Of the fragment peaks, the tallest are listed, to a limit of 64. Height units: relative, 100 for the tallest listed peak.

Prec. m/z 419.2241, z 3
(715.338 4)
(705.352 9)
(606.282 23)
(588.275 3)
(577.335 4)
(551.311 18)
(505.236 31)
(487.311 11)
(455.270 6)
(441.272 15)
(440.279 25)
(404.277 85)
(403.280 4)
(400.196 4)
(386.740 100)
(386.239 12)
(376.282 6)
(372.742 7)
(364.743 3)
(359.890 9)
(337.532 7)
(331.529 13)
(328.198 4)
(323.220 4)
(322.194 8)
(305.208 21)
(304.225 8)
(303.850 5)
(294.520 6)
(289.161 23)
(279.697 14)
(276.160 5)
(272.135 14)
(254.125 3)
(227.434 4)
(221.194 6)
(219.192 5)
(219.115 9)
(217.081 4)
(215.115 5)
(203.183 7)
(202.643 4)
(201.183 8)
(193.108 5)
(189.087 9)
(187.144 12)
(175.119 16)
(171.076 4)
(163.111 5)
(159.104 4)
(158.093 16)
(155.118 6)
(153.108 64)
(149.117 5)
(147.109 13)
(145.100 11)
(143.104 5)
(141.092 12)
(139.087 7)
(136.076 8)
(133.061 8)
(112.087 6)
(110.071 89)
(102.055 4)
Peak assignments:
m/z 175.119: y1
m/z 289.161: y3
m/z 505.236: y5
m/z 606.282: y6
m/z 705.352: y7
m/z 404.277: b1
m/z 551.311: b2
m/z 158.093: y1-NH3
m/z 215.115: y2-NH3
m/z 272.135: y3-NH3
m/z 400.196: y4-H2O
m/z 588.275: y6-H2O
m/z 376.282: a1
m/z 102.055: E immonium
m/z 112.087: R-NH3 immonium
Peptide: [iTRAQ8plex]-VM[Oxidation]VTSEGGR 99%
Mods: an iTRAQ 8-plex tag on the N-terminus and oxidation on M2
Precursor error: -3.2 ppm
Bond coverage: 6 of 8
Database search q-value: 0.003
Precursor neutral mass: 1254.650 Da

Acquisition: The sample comes from Capra hircus. The study compares ovarian protein abundance between prepubertal and pubertal goats of an indigenous breed to find proteins linked to puberty onset. Left ovaries from three prepubertal and three pubertal goats were labelled with iTRAQ, pooled and analysed together by LC-MS/MS. Sample details: strain: Anhui white goat; material: ovary; itraq mix: prepubertal and pubertal ovaries. Digestion was done with trypsin. For these measurements the instrument was Q Exactive HF.